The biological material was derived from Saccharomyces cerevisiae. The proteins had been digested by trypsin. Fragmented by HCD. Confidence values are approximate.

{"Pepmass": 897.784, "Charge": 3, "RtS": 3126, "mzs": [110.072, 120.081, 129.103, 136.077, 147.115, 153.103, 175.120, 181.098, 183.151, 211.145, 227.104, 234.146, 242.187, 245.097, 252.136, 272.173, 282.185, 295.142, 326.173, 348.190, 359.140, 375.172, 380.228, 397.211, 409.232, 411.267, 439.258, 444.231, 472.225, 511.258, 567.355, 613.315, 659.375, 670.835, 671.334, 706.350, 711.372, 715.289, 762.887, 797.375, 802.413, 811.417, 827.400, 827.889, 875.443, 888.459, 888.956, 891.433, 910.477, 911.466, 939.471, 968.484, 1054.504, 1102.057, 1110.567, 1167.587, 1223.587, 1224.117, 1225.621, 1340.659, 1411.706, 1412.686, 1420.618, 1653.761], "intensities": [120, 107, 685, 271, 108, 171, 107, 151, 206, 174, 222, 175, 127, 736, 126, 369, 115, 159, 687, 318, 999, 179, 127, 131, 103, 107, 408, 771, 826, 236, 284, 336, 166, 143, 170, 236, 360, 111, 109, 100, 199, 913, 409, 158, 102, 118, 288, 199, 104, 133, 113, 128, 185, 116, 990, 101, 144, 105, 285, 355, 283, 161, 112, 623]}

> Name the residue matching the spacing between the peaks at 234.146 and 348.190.
It works out to 114.044, which fits asparagine (N) (residue mass 114.043).

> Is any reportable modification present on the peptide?
Yes. To report: oxidation on M2.

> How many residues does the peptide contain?
It contains 24 residues.

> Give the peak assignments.
147.115,y1
234.146,y2
348.190,y3
511.258,y4
711.372,y6
939.471,y8
1054.504,y9
1653.761,y15
827.400,y15^2+
891.433,y16^2+
1110.567,y20^2+
1224.117,y22^2+
245.097,b2
359.140,b3
472.225,b4
797.375,b7
910.477,b8
129.103,y1-18
1102.057,y20-17^2+
181.098,b2-64
295.142,b3-64
444.231,a4
183.151,internal IP-28
211.145,internal IP
227.104,internal PE
242.187,internal LK
326.173,internal PEV
375.172,internal M[+15.9949]NI
439.258,internal IPEV
567.355,internal PEVLK
136.077,Imm-Y

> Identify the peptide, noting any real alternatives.
* PM[+15.9949]NIPEVLKPGQDTTDLDSIYNSK: secure